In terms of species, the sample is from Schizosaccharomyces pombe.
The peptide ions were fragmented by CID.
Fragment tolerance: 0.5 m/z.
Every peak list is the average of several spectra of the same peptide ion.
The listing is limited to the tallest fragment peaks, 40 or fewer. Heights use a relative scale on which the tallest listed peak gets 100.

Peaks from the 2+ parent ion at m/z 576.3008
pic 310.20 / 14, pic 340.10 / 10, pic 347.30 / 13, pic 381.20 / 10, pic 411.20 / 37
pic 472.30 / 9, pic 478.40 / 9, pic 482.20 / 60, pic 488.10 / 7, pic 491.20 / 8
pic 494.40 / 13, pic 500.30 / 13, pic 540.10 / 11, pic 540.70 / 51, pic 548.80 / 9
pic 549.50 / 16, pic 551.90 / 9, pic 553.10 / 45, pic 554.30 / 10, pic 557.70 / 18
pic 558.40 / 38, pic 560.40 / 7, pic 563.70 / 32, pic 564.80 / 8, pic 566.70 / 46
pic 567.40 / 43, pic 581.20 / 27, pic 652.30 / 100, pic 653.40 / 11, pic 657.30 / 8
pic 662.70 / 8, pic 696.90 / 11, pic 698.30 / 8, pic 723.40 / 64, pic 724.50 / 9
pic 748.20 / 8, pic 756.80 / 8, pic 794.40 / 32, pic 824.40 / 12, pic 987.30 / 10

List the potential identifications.
EDLAAASLAYK
Match probability: 0.99
Other candidates: -

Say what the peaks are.
310.20: y2, 381.20: y3, 494.40: y4, 581.20: y5, 652.30: y6, 723.40: y7, 794.40: y8, 500.30: b5, 340.10: b3-H2O, 411.20: b4-H2O, 482.20: b5-H2O, 824.40: b9-H2O, 567.40: precursor-H2O 2+, 653.40: y6 iso1, 724.50: y7 iso1

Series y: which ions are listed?
y2, y3, y4, y5, y6, y7 and y8.